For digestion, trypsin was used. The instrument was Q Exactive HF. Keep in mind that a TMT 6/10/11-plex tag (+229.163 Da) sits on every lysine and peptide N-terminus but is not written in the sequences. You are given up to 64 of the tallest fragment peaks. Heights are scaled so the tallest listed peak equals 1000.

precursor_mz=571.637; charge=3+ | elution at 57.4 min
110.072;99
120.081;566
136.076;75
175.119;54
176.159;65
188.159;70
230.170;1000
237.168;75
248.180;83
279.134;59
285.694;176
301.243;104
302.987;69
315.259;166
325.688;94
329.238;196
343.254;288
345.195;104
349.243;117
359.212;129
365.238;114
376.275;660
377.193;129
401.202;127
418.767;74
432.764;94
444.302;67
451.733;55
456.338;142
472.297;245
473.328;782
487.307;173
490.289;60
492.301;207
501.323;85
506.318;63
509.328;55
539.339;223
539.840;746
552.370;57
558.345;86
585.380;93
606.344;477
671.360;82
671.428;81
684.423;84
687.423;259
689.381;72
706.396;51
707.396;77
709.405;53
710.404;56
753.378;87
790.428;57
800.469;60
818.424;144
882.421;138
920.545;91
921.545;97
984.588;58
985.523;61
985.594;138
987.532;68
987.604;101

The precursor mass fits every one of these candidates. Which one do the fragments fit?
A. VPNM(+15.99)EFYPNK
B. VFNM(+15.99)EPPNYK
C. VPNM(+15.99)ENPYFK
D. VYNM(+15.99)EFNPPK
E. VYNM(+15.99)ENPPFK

Select D (VYNM(+15.99)EFNPPK). Compare the matched b and y ions: 2 for A, 3 for B, 2 for C, 10 for D and 6 for E.

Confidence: 0.99
Peak annotations:
230.170 tag ion
473.328 y2
376.275 y1
120.081 immonium F
606.344 b3
492.301 b2
329.238 b1
285.694 y3^2
818.424 b5-CH4SO
882.421 b5
301.243 a1
753.378 b4
684.423 y4
136.076 immonium Y
237.168 y2^2
689.381 b4-CH4SO
552.370 y3-H2O